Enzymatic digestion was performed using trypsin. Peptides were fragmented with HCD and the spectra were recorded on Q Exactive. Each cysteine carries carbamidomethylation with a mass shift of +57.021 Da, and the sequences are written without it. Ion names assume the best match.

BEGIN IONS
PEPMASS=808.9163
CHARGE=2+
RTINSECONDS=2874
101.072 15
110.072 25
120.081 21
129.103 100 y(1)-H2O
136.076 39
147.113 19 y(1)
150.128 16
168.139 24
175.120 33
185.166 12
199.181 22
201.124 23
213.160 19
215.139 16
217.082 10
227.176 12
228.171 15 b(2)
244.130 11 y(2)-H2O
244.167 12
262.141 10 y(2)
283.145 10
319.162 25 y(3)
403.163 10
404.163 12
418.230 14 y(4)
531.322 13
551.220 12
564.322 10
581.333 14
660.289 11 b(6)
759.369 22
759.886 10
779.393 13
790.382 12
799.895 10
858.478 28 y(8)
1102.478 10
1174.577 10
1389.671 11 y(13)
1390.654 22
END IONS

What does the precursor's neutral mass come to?
That works out to 1615.818 Da: (m/z − 1.00728) × 2.

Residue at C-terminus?
It is lysine (K).

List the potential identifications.
VKDSDDVPMVLVGN(deam)K (very strong)

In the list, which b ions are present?
b2 and b6.

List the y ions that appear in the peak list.
y1, y2, y3, y4, y8 and y13.